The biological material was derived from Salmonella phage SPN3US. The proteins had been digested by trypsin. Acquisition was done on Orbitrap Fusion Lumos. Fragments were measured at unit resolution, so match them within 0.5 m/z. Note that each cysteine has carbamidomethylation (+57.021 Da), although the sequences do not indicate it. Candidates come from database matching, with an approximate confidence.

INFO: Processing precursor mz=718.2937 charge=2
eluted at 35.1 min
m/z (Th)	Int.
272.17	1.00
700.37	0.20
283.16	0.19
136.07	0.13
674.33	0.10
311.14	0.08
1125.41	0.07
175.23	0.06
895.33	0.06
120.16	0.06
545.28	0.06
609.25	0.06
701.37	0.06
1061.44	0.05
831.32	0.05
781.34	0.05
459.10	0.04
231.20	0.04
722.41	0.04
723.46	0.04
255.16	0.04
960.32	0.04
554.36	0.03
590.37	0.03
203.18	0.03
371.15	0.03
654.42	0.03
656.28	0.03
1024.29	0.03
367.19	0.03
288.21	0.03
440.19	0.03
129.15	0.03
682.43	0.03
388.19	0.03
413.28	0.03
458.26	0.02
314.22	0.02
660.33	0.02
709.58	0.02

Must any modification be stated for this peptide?
Yes. What should be reported: oxidation on M10.

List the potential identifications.
1. YFTENGDSAM(ox)ER, almost certain, 99%

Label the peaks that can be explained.
175.23 (y1), 609.25 (y5), 781.34 (y7), 895.33 (y8), 1125.41 (y10), 311.14 (b2), 283.16 (a2), 120.16 (imm(F))

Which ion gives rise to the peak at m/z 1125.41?
m/z 1125.41 is identified as y10, representing the last 10 residues (TENGDSAMER), charge 1+.

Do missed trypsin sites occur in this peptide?
No missed sites.